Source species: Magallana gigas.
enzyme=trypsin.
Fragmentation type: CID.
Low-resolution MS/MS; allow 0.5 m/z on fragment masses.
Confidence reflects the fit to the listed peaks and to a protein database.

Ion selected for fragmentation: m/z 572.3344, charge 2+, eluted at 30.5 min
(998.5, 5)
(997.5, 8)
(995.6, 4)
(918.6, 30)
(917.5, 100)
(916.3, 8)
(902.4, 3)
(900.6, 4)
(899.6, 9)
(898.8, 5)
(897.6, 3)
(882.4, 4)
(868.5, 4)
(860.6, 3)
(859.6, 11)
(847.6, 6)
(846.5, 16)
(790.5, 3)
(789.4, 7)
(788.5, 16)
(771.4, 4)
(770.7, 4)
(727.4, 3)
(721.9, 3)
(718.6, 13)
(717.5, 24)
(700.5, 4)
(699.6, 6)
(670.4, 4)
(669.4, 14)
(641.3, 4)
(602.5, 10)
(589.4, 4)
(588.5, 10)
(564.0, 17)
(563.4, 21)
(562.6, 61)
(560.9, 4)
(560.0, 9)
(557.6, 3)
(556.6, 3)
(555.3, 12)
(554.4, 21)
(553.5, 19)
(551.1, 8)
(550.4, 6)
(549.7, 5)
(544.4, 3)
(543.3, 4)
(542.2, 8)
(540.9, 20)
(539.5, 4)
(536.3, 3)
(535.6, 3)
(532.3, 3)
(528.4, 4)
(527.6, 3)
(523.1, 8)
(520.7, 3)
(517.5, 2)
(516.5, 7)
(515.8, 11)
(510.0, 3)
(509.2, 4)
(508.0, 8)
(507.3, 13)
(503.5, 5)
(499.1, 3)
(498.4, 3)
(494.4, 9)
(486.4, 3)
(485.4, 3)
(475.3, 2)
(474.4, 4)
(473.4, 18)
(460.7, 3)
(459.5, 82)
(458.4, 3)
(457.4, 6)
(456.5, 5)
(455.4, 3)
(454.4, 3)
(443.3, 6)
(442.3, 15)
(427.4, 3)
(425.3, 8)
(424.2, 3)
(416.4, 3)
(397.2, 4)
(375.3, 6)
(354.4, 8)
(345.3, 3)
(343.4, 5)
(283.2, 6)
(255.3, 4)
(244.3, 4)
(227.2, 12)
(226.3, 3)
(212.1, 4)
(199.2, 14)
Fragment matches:
199.2: a2
227.2: b2
375.3: y3
427.4: b4
459.5: y8(2+)
485.4: y4-H2O
503.5: y4
515.8: y9(2+)
602.5: y5
717.5: y6
718.6: y6 isotope
846.5: y7
847.6: y7 isotope
868.5: b8
899.6: y8-H2O
917.5: y8
918.6: y8 isotope
997.5: b9
998.5: b9 isotope
Interpretation: LIAEDVKVEK
Confidence: very high, 99%
Formula: C51H90N12O17 | Calculated monoisotopic mass: 1142.6547 Da | Precursor mass error: -0.4 ppm | Cleavages seen: 9 of 9 | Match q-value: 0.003 | Observed mass: 1142.654 Da | Order not fixed by the main ion series: none